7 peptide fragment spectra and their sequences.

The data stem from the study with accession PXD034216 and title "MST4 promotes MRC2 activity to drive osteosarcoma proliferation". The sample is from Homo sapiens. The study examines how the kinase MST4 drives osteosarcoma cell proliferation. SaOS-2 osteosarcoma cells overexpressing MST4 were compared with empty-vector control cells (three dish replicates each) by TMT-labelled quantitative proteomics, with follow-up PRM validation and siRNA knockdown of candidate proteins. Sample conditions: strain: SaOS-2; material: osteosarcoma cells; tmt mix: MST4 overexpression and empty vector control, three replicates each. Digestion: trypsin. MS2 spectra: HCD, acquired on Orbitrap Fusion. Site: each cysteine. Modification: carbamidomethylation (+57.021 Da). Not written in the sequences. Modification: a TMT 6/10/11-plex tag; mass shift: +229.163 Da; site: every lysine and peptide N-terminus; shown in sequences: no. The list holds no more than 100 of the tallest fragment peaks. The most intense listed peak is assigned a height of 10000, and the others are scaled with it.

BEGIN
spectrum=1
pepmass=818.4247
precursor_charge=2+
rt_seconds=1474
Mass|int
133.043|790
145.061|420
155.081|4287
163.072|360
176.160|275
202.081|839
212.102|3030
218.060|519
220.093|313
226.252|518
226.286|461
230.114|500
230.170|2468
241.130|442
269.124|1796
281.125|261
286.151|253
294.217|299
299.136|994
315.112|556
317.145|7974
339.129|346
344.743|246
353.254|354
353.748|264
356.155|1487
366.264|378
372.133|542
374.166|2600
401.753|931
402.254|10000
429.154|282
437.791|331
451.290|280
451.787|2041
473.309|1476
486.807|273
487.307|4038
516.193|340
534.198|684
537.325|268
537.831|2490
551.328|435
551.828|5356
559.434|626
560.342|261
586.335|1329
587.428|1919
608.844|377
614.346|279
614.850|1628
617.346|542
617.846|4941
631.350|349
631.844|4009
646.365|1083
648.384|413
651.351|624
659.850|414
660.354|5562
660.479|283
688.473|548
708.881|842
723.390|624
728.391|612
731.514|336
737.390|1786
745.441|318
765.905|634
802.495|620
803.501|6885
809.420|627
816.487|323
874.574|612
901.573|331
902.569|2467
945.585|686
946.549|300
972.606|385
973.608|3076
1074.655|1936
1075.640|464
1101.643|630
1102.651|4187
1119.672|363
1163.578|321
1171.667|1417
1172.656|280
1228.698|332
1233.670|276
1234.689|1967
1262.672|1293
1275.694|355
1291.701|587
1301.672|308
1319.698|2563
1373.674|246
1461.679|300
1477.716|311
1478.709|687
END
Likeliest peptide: KTDVAECGPGGS (confident, 99%)
PTMs: only the fixed ones
Chemical formula: C62[13C]8H116N16[15N]2O24S
Matched intensity: 61%
Protein's organism: Homo sapiens
Neutral mass: 1634.835 Da
Peak identities: 133.043 imm C(cam), 145.061 y2-H2O, 155.081 int(GP), 163.072 y2, 202.081 y3-H2O, 212.102 int(GPG), 218.060 int(CG), 220.093 y3, 230.170 intact tag, 269.124 int(GPGG), 299.136 y4-H2O, 315.112 int(CGP), 317.145 y4, 356.155 y5-H2O, 372.133 int(CGPG), 374.166 y5, 534.198 y6, 551.828 b6^2, 559.434 a1, 587.428 b1, 631.844 b7^2, 651.351 b8-H2O^2, 660.354 b8^2, 660.479 a2, 688.473 b2, 708.881 b9^2, 728.391 b10-H2O^2, 737.390 b10^2, 765.905 b11^2, 803.501 b3, 809.420 parent-H2O^2, 874.574 a4, 902.569 b4, 973.608 b5, 1074.655 a6, 1102.651 b6, 1234.689 a7, 1262.672 b7, 1291.701 a8, 1319.698 b8

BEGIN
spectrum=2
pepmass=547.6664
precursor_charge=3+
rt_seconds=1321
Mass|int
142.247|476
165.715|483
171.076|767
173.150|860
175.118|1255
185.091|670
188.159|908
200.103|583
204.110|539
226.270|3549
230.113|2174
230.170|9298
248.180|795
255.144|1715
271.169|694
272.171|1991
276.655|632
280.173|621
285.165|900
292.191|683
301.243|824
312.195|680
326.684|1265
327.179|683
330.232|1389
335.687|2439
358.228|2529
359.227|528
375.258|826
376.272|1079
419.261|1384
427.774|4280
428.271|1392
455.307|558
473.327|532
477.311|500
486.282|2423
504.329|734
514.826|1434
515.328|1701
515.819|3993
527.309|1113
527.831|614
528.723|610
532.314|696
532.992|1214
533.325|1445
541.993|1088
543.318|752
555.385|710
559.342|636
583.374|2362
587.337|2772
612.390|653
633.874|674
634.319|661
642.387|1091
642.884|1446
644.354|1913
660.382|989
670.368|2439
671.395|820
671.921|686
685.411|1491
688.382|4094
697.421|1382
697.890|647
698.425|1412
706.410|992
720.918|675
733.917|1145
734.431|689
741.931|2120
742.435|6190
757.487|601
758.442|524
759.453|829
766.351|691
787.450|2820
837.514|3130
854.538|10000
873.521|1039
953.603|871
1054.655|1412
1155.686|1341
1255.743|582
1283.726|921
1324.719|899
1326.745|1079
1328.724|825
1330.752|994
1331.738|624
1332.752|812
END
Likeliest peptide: QQTTVPQKPR (confident, 99%)
PTMs: only the fixed ones
Chemical formula: C66[13C]8H127N19[15N]2O20
Matched intensity: 49%
Protein's organism: Homo sapiens
Neutral mass: 1639.977 Da
Peak identities: 175.118 y1, 230.170 intact tag, 255.144 y2-NH3, 272.171 y2, 330.232 a1, 358.228 b1, 419.261 y5-NH3^2, 427.774 y5^2, 477.311 y6^2, 486.282 b2, 527.831 y7^2, 541.993 parent-NH3^3, 559.342 a3, 583.374 int(PQK), 587.337 b3, 633.874 y9-NH3^2, 642.387 y9^2, 642.884 y9^2+i, 660.382 a4, 670.368 b4-H2O, 685.411 b8^2, 688.382 b4, 757.487 y4, 759.453 a5, 787.450 b5, 837.514 y5-NH3, 854.538 y5, 953.603 y6, 1054.655 y7, 1155.686 y8

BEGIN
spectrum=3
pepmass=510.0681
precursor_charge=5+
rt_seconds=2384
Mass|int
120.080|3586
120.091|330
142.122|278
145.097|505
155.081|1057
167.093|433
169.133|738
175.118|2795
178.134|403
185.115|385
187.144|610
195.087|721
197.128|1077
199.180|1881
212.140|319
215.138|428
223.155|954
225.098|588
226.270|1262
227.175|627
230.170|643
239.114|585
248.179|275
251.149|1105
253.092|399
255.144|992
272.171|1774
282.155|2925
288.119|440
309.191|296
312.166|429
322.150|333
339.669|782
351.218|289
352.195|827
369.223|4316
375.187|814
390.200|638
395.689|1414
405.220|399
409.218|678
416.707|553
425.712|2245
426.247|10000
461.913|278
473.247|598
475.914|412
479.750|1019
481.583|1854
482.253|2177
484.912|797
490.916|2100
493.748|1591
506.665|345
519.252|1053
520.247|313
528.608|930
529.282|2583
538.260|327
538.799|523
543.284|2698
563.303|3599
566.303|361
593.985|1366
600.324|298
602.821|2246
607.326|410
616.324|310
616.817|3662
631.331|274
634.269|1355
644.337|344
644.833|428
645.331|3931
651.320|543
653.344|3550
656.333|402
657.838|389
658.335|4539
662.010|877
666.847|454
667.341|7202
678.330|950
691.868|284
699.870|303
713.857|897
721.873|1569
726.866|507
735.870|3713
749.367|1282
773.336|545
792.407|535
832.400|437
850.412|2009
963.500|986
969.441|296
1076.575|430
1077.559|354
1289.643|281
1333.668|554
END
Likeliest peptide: CEDRPVVFTHLLTADHGPPR (confident, 99%)
PTMs: only the fixed ones
Chemical formula: C109[13C]4H177N32[15N]O32S
Matched intensity: 74%
Protein's organism: Homo sapiens
Neutral mass: 2545.304 Da
Peak identities: 120.080 imm F, 155.081 int(GP), 167.093 int(HG-CO), 169.133 int(PV-CO), 175.118 y1, 185.115 y3^2, 187.144 int(LT-CO), 195.087 int(HG), 197.128 int(PV), 199.180 int(LL-CO), 215.138 int(LT), 223.155 int(HL-CO), 225.098 int(DH-CO), 227.175 int(LL), 230.170 intact tag, 239.114 int(TH), 251.149 int(HL), 253.092 int(DH), 255.144 y2-NH3, 272.171 y2, 282.155 y5^2, 288.119 int(TAD), 339.669 y6^2, 352.195 y3-NH3, 369.223 y3, 375.187 y7^2, 390.200 b1, 395.689 b4^2, 405.220 y11^3, 409.218 y4-NH3, 416.707 y8-H2O^2, 425.712 y8^2, 426.247 y4, 473.247 y9-H2O^2, 482.253 y9^2, 490.916 b10^3, 493.748 b6^2, 506.665 parent-NH3^5, 528.608 b11^3, 538.799 y10^2, 543.284 b7^2, 563.303 y5, 566.303 b12^3, 607.326 y11^2, 616.817 b8^2, 634.269 b3, 658.335 b9-H2O^2, 662.010 b15^3, 667.341 b9^2, 678.330 y6, 726.866 b10-H2O^2, 735.870 b10^2, 749.367 y7, 773.336 b4-NH3, 792.407 b11^2, 832.400 y8-H2O, 850.412 y8, 963.500 y9, 1076.575 y10, 1333.668 b9

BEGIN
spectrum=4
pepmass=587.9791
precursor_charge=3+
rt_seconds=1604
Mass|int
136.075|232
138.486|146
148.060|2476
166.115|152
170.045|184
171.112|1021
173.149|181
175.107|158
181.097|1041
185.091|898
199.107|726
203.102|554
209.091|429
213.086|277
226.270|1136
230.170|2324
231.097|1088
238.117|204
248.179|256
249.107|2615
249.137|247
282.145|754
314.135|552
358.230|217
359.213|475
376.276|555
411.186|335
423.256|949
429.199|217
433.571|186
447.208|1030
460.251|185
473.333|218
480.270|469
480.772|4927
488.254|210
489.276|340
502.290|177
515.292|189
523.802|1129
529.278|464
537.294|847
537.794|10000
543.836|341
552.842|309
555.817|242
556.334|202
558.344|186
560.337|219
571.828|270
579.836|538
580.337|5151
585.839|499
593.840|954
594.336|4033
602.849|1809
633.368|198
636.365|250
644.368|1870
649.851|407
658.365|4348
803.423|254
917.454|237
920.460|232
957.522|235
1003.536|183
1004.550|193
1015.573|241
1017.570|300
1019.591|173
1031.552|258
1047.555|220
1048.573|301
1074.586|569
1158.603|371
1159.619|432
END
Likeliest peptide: EEKDNIQPTTE (confident, 99%)
PTMs: only the fixed ones
Chemical formula: C69[13C]8H126N16[15N]2O28
Matched intensity: 61%
Protein's organism: Homo sapiens
Neutral mass: 1760.915 Da
Peak identities: 148.060 y1, 171.112 int(PT-CO), 175.107 int(TT-CO), 181.097 int(PT-H2O), 185.091 int(TT-H2O), 199.107 int(PT), 203.102 int(TT), 230.170 intact tag, 231.097 y2-H2O, 249.107 y2, 359.213 b1, 423.256 b3^2, 429.199 y4-H2O, 447.208 y4, 480.772 b4^2, 488.254 b2, 529.278 b5-NH3^2, 537.794 b5^2, 594.336 b6^2, 649.851 b7-NH3^2, 658.365 b7^2, 1074.586 b5

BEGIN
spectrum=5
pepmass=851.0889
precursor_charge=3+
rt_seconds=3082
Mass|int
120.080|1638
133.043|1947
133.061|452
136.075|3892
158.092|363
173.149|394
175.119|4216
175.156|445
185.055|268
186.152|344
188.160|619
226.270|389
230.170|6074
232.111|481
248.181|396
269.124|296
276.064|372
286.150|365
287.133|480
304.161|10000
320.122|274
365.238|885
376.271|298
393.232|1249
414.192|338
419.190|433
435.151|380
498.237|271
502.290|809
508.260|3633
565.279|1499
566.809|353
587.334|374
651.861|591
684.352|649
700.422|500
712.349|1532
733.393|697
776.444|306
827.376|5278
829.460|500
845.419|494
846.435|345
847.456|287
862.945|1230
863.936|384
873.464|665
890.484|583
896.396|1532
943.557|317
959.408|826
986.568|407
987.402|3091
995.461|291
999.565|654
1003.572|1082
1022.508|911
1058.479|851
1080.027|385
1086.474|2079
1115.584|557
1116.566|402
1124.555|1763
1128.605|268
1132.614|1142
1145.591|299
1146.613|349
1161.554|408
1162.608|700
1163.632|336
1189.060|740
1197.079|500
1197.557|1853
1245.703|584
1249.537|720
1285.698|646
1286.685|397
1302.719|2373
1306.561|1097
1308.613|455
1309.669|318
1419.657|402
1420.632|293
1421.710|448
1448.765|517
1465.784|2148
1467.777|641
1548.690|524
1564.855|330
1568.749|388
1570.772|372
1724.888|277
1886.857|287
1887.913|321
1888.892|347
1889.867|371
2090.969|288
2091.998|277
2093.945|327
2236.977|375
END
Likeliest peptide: YDGFDCVYGLELNKDER (confident, 99%)
PTMs: only the fixed ones
Chemical formula: C107[13C]8H173N25[15N]2O36S
Matched intensity: 78%
Protein's organism: Homo sapiens
Neutral mass: 2550.245 Da
Peak identities: 120.080 imm F, 133.043 imm C(cam), 136.075 imm Y, 158.092 y1-NH3, 175.119 y1, 230.170 intact tag, 276.064 int(DC), 286.150 y2-H2O, 287.133 y2-NH3, 304.161 y2, 320.122 int(DGF), 365.238 a1, 393.232 b1, 419.190 y3, 435.151 int(DGFD), 502.290 y6^2, 508.260 b2, 565.279 b3, 566.809 y7^2, 587.334 int(NKD), 651.861 y9^2, 684.352 a4, 700.422 int(LNKD), 712.349 b4, 733.393 y10^2, 776.444 y4, 827.376 b5, 845.419 parent-NH3^3, 862.945 y12^2, 873.464 y5-NH3, 890.484 y5, 959.408 a6, 987.402 b6, 1003.572 y6, 1022.508 y15^2, 1058.479 a7, 1080.027 y16^2, 1086.474 b7, 1115.584 y7-NH3, 1124.555 b15^2, 1132.614 y7, 1189.060 b16^2, 1245.703 y8, 1249.537 b8, 1285.698 y9-NH3, 1302.719 y9, 1306.561 b9, 1419.657 b10, 1448.765 y10-NH3, 1465.784 y10, 1548.690 b11, 1564.855 y11, 1724.888 y12

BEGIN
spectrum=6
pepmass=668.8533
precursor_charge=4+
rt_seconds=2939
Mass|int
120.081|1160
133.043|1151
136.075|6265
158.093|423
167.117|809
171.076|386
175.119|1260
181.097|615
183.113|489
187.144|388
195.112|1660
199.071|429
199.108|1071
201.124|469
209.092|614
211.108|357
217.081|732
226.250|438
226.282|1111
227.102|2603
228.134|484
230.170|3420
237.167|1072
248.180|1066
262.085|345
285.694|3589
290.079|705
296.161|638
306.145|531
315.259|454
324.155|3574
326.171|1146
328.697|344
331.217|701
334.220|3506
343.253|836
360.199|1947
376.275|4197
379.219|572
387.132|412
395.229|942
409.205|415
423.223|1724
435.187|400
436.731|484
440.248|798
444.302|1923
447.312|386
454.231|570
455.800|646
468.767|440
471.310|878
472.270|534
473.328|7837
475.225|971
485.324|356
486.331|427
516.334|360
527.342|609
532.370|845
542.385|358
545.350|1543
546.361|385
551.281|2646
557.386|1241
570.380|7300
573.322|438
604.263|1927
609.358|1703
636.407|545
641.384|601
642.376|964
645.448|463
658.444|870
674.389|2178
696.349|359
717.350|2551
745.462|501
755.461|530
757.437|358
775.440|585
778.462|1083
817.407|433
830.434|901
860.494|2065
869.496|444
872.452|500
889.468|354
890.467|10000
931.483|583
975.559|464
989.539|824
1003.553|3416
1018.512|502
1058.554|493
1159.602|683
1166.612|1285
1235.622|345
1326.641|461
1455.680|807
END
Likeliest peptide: TLTETDLYCEPPEVQPPPK (confident, 99%)
PTMs: only the fixed ones
Chemical formula: C114[13C]8H192N24[15N]2O38S
Matched intensity: 67%
Protein's organism: Homo sapiens
Neutral mass: 2671.384 Da
Peak identities: 133.043 imm C(cam), 136.075 imm Y, 167.117 int(PP-CO), 195.112 int(PP), 199.071 int(TD-H2O), 199.108 int(EP-CO), 209.092 int(EP-H2O), 217.081 int(TD), 227.102 int(EP), 228.134 int(VQ), 230.170 intact tag, 237.167 y2^2, 262.085 int(CE-CO), 285.694 y3^2, 290.079 int(CE), 306.145 int(EPP-H2O), 324.155 int(EPP), 326.171 int(PEV), 331.217 b1, 334.220 y4^2, 376.275 y1, 387.132 int(CEP), 423.223 int(PPEV), 444.302 b2, 454.231 int(PEVQ), 473.328 y2, 527.342 b3-H2O, 545.350 b3, 551.281 int(PPEVQ), 570.380 y3, 609.358 y9^2, 674.389 b4, 775.440 b5, 778.462 y5-NH3, 872.452 b6-H2O, 890.467 b6, 975.559 a7, 1003.553 b7, 1166.612 b8, 1326.641 b9, 1455.680 b10

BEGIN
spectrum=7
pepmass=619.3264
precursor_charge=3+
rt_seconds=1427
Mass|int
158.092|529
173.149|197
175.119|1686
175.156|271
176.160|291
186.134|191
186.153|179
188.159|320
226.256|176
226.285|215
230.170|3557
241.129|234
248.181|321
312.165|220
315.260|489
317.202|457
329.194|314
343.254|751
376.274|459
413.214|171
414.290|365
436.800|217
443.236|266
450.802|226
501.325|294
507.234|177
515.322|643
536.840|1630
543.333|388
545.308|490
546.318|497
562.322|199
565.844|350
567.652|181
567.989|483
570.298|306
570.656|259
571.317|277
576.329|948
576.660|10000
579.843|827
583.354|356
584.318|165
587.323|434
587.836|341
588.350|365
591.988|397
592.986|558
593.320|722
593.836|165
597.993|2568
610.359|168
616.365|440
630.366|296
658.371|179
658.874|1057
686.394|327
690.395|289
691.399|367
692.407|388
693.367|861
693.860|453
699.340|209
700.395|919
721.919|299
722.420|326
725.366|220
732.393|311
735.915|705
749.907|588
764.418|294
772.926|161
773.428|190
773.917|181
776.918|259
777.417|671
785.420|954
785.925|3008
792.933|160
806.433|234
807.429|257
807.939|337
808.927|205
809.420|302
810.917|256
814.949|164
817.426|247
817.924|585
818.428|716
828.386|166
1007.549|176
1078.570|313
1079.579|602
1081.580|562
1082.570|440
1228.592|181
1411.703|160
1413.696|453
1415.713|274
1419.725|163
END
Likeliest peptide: LAEKEETGM(+15.99)AM(+15.99)R (probable, 90%)
PTMs: oxidation on M9 and oxidation on M11
Chemical formula: C71[13C]8H136N18[15N]2O26S2
Matched intensity: 24%
Protein's organism: Homo sapiens
Neutral mass: 1854.957 Da
Peak identities: 158.092 y1-NH3, 175.119 y1, 230.170 intact tag, 315.260 a1, 329.194 y3-CH4SO, 343.254 b1, 414.290 b2, 450.802 b4^2, 515.322 b5^2, 543.333 b3, 579.843 b6^2, 597.993 parent-CH4SO^3, 630.366 b7^2, 658.874 b8^2, 732.393 b9^2